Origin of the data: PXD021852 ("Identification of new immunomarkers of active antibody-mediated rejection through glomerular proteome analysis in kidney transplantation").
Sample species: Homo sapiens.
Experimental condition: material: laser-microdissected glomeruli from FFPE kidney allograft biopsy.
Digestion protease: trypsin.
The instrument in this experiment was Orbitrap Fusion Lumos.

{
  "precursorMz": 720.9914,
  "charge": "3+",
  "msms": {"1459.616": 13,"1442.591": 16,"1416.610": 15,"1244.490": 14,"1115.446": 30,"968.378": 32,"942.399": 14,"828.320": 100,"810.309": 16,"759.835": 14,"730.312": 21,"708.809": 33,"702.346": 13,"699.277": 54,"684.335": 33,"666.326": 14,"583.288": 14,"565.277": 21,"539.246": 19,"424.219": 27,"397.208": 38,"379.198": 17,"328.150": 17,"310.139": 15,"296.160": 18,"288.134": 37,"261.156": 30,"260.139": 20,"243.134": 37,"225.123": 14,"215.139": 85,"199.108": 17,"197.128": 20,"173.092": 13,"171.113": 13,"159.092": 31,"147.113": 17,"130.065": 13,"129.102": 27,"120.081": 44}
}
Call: ELATWTPTEFR(+0.98)EC(+57.02)DYNK, 90%
PTMs: citrullination on R11 and carbamidomethylation on C13 | Elemental formula: C95H137N23O33S | Theoretical neutral mass: 2159.9470 Da | Share of listed intensity explained: 86% | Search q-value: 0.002 | Protein: Protein S100-A3 (S100A3, P33764) | Measured neutral mass: 2159.952 Da | Order not shown by the fragments: E1-L2, A3-T6, P7-R11
Matched peaks: F immonium (120.081); y1-H2O (129.102); y1 (147.113); W immonium (159.092); int TP-CO (171.113); int AT (173.092); int TP (199.108); a2 (215.139); b2-H2O (225.123); b2 (243.134); int TW-CO (260.139); y2 (261.156); int TW (288.134); b3-H2O (296.160); int PTE-H2O (310.139); int PTE (328.150); b4-H2O (397.208); y3 (424.219); y4 (539.246); b5-H2O (583.288); b6-H2O (684.335); y5 (699.277); b6 (702.346); y11 2+ (730.312); y6-H2O (810.309); y6 (828.320); b15-NH3 2+ (942.399); y7-NH3 (968.378); y8-NH3 (1115.446); y9-NH3 (1244.490); y11-NH3 (1442.591); y11 (1459.616)